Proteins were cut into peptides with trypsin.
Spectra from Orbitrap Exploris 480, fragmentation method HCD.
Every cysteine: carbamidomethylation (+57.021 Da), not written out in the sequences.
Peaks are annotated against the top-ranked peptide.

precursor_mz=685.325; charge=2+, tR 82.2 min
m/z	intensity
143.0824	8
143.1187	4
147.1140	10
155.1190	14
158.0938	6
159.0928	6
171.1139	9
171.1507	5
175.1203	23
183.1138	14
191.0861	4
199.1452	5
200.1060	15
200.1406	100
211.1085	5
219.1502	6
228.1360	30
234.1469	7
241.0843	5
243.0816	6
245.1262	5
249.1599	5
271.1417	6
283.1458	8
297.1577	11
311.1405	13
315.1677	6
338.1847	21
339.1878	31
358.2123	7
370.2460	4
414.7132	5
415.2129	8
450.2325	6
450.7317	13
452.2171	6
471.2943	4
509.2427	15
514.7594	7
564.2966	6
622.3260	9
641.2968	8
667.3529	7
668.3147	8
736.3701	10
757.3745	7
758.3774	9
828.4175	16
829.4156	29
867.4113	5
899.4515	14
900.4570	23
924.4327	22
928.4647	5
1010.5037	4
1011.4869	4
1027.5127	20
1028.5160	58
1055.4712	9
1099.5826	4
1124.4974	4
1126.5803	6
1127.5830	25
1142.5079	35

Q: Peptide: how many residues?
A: Its length is 13 residues.

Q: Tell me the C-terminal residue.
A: K (lysine).

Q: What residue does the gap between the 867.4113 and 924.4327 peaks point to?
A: The distance between the peaks is 57.0214, which fits the residue mass of glycine (G), 57.0215.

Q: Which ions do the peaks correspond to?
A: 147.1140 -> y1, 200.1406 -> a2, 211.1085 -> b2-NH3, 228.1360 -> b2, 234.1469 -> y2, 297.1577 -> b3-H2O, 315.1677 -> b3, 452.2171 -> y4, 509.2427 -> y5, 622.3260 -> y6, 736.3701 -> y7, 867.4113 -> y8, 924.4327 -> y9, 1055.4712 -> y10, 1124.4974 -> y11-H2O, 1142.5079 -> y11

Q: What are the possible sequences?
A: NISMGMNLGSMSK (fairly confident, 90%)

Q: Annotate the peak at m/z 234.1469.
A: m/z 234.1469 corresponds to y2, i.e. the last 2 residues (SK), charge 1+.

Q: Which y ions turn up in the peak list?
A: y1, y2, y4, y5, y6, y7, y8, y9, y10 and y11.

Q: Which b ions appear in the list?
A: b2 and b3.

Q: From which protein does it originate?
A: Proliferating cell nuclear antigen (PCNA, O01377), residues 65 to 77.